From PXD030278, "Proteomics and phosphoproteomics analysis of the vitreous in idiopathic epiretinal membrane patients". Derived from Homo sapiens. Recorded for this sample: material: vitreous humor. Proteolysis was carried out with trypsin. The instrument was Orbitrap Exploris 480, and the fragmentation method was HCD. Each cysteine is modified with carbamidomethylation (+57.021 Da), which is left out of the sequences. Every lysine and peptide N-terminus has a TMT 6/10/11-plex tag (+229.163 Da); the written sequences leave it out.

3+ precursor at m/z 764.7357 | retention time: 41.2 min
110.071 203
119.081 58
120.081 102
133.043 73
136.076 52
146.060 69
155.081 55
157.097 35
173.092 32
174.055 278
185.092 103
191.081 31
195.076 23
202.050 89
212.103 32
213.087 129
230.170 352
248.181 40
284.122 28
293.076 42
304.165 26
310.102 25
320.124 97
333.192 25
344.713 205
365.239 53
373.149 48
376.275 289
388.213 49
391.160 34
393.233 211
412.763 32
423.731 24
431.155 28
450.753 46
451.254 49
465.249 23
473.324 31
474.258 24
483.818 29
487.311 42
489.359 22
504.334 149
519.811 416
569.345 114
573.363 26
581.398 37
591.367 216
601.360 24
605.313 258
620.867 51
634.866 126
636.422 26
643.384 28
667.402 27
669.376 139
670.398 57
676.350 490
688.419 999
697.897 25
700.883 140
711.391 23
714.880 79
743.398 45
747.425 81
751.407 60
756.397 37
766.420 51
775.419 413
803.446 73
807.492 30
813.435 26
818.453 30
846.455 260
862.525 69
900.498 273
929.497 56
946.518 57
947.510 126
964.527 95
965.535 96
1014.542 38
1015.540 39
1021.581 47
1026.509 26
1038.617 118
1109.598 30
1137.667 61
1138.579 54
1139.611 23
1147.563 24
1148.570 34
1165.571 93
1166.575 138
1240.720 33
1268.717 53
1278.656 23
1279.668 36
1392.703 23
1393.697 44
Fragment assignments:
376.275,y1
504.334,y2
591.367,y3
688.419,y4
344.713,y4++
803.446,y5
900.498,y6
450.753,y6++
1014.542,y7
393.233,b1
605.313,b3
676.350,b4
775.419,b5
846.455,b6
947.510,b7
1165.571,b8
1278.656,b9
1392.703,b10
487.311,y2-NH3
929.497,b7-H2O
1147.563,b8-H2O
365.239,a1
747.425,a5
155.081,int AT-H2O
157.097,int PS-CO
173.092,int AT
185.092,int PS
212.103,int NP
213.087,int PD
284.122,int PDA
320.124,int TW[+31.9898]
373.149,int ATW[+31.9898]-H2O
391.160,int ATW[+31.9898]
136.076,immonium Y
230.170,whole tag
451.254,y6++ isotope
1015.540,y7 isotope
Best candidate: YPDAVATW[+31.9898]LNPDPSQK (90%)
Modified residues: dioxidation on W8
Molecular formula: C98[13C]8H160N22[15N]2O32
Precursor mass error: +0.6 ppm
Explained intensity: 58%
Cleavages seen: 14 of 15
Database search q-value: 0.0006
Protein: Osteopontin (SPP1, P10451)
Protein positions: 36-51
Protein's organism: Homo sapiens
Observed mass: 2291.185 Da